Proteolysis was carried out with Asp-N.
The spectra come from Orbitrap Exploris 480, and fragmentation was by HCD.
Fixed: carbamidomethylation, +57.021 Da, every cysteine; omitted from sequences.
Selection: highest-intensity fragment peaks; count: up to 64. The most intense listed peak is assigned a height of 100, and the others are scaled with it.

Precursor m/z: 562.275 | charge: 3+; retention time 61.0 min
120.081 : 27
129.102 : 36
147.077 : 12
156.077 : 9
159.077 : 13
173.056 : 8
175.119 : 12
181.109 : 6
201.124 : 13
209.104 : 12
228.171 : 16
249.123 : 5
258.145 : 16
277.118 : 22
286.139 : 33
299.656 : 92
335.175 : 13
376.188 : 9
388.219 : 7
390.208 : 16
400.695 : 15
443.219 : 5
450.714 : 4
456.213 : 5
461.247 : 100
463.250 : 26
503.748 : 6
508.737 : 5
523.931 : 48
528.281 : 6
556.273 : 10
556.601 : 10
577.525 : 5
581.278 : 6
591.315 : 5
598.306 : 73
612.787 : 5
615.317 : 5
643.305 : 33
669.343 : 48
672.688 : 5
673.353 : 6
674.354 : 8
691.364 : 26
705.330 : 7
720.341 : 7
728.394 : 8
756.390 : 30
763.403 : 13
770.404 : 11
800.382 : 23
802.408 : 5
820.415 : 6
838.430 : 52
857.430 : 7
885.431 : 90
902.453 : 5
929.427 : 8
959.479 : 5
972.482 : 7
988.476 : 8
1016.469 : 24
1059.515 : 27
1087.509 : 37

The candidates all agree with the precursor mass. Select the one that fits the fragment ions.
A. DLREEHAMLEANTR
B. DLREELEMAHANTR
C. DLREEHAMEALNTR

B (DLREELEMAHANTR). Per candidate, the matched b and y ions number 6 for A, 19 for B and 4 for C.

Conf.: 99%
Peaks accounted for:
ion	m/z
y1	175.119
internal AH-CO	181.109
a2	201.124
internal AH	209.104
b4-NH3++	249.123
y5++	299.656
y6++	335.175
y3	390.208
y7++	400.695
b7++	443.219
y8-H2O++	456.213
y4	461.247
b8++	508.737
y13+++	523.931
internal LREE	528.281
parent-H2O+++	556.273
parent-NH3+++	556.601
y5-NH3	581.278
y5	598.306
b10++	612.787
b5	643.305
y6	669.343
b12++	705.330
y12-NH3++	720.341
a6	728.394
b6	756.390
y7	800.382
b7	885.431
y8	929.427
a8	988.476
b8	1016.469
a9	1059.515
b9	1087.509